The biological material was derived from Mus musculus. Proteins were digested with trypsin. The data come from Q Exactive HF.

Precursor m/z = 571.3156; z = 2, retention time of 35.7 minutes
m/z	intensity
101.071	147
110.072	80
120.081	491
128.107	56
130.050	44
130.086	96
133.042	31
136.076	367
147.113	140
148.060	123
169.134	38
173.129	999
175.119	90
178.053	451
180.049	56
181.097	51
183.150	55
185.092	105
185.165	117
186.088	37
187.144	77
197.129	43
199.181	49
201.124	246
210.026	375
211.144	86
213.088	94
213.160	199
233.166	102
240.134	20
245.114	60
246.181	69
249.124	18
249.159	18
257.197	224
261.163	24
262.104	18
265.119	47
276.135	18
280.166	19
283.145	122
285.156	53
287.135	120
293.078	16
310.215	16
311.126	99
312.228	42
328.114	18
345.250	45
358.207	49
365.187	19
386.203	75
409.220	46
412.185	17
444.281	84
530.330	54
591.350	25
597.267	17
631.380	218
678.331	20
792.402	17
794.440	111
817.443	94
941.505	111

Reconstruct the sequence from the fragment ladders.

The precursor has m/z 571.3156 and charge 2+, which gives a neutral mass of 1140.617 Da.

y ladder from the C-terminus, baseline water + proton = 19.018:
y1 147.113: +128.095 = K
y2 246.181: +99.068 = V
y3 345.250: +99.069 = V
y5 530.330: +185.080 = a gap (could be A + N, or G + Q, in either order)
y6 631.380: +101.050 = T
y7 794.440: +163.060 = Y
y8 941.505: +147.065 = F
MH+ minus the last y ion: 200.12 = a gap (could be L/I + S, or T + V, in either order)

Reading, N- to C-terminus: (200.12 Da)FYT(185.080 Da)VVK (unresolved stretches are given as masses).

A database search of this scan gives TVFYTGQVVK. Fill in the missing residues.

- TV: calculated 200.116, observed 200.12
- GQ: calculated 185.080, observed 185.080
Total: 1140.618 Da calculated, 1140.617 Da from the precursor.

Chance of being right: 0.99
Explained peaks:
a2 173.129
imm(F) 120.081
imm(Y) 136.076
b2 201.124
y6 631.380
imm(Q) 101.071
y1 147.113
int. TGQ 287.135
y7 794.440
y8 941.505
y1-17 130.086
int. TGQV 386.203
y2 246.181
y5 530.330
int. GQV 285.156
int. YT 265.119
y3 345.250
int. GQ 186.088
int. FYT 412.185